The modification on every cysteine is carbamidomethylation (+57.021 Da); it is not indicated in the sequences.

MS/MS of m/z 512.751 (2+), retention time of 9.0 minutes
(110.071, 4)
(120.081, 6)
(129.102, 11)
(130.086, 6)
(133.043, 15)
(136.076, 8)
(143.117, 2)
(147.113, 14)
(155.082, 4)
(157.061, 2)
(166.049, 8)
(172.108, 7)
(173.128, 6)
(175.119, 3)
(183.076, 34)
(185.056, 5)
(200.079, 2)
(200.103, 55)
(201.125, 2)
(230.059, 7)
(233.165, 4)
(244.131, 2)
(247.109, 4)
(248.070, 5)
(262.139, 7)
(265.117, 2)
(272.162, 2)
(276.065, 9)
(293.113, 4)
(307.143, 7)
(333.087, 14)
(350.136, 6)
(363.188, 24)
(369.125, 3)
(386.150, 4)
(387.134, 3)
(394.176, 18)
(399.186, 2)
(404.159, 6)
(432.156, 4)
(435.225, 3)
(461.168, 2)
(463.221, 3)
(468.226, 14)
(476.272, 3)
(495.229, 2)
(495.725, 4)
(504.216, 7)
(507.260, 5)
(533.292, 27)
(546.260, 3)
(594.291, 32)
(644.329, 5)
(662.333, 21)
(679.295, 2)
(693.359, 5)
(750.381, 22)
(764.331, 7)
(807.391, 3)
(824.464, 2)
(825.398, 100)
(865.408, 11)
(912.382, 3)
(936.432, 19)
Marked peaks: y(7) 825.398, b(2) 200.103, b(2)-17 183.076, y(5) 533.292, y(3) 363.188, y(6) 662.333, y(8)-17 936.432, y(8)-18^2+ 468.226, y(1) 147.113, y(1)-18 129.102, imm. Y 136.076, y(2) 262.139, a(2) 172.108, y(1)-17 130.086, int YEG 350.136, y(6)-18 644.329, int YE 293.113, y(7)-18 807.391, y(4) 476.272, int YEGI 463.221, int YE-28 265.117, y(2)-18 244.131, int GIT 272.162
Proposed sequence: AQYEGITDK, 99%
Chemical formula: C44H69N11O17 | Calculated monoisotopic mass: 1023.4873 Da | Intensity explained: 59% | Residues whose order the peaks leave open: A1-Q2
Likely also present: CDGVSISCK/2 at m/z 513.22, with b(2) 276.065, y(2) 307.143, b(3) 333.087, y(3) 394.176, b(4) 432.156, y(4) 507.260, y(5) 594.291, y(6) 693.359, y(7) 750.381, y(8) 865.408

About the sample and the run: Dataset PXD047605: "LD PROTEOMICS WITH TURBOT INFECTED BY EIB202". The sample was prepared from Scophthalmus maximus. Recorded for this sample: material: liver lipid droplets; time: 48 hours post-injection; treatment: PBS injection (control). The enzyme used for digestion was trypsin. Acquired on Q Exactive HF with HCD.